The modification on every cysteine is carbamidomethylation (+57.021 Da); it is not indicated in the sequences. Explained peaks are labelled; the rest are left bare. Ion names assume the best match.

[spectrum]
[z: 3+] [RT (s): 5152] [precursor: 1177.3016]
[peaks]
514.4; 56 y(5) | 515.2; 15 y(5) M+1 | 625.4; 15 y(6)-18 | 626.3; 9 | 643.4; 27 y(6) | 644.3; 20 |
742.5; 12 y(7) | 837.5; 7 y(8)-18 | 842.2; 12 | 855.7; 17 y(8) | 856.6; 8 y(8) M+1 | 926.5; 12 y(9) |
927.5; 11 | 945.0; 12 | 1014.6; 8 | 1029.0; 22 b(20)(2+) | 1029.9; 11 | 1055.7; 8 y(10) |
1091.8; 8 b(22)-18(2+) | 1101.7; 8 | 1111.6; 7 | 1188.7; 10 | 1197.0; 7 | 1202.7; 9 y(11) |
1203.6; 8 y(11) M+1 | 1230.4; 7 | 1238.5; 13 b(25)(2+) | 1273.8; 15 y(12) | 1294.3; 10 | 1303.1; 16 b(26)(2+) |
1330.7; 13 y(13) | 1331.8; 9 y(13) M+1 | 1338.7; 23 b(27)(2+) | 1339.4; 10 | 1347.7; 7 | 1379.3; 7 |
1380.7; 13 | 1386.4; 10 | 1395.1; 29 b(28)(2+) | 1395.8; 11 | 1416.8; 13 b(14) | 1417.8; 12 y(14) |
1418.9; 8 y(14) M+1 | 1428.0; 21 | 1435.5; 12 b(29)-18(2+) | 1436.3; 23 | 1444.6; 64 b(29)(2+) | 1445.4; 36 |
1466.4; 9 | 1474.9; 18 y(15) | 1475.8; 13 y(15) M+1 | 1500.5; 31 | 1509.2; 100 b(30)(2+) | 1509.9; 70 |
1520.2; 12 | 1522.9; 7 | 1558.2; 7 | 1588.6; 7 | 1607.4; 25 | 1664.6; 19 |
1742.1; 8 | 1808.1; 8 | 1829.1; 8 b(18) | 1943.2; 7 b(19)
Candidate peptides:
1. SADYVNLALKNGAVSLVINLGSGAFEALVEPVNGK 0.90
Mods: none
Chemical formula: C158H257N41O50
Mass error: +0.0 ppm
Matched intensity: 56%
Bonds covered: 14 of 34
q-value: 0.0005

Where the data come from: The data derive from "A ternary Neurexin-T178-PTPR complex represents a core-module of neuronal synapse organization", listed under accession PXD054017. The study's record names Mus musculus and Rattus norvegicus. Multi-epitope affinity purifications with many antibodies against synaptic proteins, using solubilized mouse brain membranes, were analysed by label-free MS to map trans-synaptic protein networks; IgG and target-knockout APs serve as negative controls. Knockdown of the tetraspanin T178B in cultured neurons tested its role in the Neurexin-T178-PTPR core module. Sample details: material: brain membrane fraction; treatment: affinity purification with anti-NRX1-3; method: Orbitrap Elite, CID top10. For digestion, trypsin was used. Fragment ions were generated by CID. Fragment tolerance: 0.5 m/z.